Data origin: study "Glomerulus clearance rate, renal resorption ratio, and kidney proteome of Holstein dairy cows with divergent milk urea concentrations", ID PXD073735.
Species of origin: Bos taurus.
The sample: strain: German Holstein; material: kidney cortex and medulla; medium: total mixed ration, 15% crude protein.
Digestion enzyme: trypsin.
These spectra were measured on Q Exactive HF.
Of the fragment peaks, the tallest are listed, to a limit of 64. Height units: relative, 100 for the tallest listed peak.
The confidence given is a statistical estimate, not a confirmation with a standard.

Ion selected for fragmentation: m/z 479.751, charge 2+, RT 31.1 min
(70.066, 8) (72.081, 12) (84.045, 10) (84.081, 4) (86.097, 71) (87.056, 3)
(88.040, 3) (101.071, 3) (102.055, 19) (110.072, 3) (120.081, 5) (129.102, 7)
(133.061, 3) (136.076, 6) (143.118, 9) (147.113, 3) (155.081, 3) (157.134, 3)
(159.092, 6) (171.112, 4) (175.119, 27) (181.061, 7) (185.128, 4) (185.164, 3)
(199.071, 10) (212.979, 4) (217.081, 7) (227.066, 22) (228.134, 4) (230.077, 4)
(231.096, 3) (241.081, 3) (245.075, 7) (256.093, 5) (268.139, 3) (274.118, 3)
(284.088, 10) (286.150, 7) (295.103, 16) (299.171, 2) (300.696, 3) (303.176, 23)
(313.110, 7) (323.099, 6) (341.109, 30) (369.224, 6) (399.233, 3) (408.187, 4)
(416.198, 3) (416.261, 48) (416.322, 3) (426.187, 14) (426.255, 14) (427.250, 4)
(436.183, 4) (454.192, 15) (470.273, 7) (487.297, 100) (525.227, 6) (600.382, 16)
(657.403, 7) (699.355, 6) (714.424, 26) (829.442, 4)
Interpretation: EDGGLALQR, 0.99
Molecular formula: C39H67N13O15; Calculated mass: 957.4880 Da; Share of listed intensity explained: 72%; Protein match: Cubilin (CUBN, F1MKV7); Precursor neutral mass: 957.487 Da; Cleavage: one end was not made by the enzyme; Residues whose order the peaks leave open: E1-D2
Annotated peaks: 487.297 y4, 86.097 immonium L/I, 416.261 y3, 341.109 b4-H2O, 175.119 y1, 714.424 y7, 303.176 y2, 227.066 b2-H2O, 102.055 a1, 600.382 y5, 454.192 b5-H2O, 284.088 b3-H2O, 84.045 immonium E-H2O, 143.118 int GL-CO, 657.403 y6, 217.081 a2, 286.150 y2-NH3, 245.075 b2, 470.273 y4-NH3, 525.227 b6-H2O, 171.112 int GL, 230.077 int DGG, 185.128 int LA, 228.134 int GGL, 300.696 y5++, 399.233 y3-NH3, 101.071 immonium Q, 157.134 int LA-CO, 88.040 immonium D, 299.171 int GGLA